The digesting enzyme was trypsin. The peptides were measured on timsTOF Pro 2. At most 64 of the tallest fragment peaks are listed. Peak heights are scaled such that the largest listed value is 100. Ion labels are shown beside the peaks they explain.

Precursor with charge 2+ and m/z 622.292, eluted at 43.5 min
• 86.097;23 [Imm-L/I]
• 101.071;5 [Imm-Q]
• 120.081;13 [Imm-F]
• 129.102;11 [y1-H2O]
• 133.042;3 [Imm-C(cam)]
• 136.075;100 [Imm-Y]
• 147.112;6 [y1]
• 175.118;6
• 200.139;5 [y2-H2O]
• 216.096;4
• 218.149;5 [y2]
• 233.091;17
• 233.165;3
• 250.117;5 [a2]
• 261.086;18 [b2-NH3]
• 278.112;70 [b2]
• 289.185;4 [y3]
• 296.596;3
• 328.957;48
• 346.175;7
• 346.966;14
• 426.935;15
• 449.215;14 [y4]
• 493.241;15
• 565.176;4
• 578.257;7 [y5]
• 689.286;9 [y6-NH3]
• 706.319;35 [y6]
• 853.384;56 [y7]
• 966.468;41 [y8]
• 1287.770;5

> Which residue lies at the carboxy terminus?
K, lysine.

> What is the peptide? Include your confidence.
{"YNLFQEC(cam)AAK": "almost certain"}

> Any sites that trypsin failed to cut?
It has none.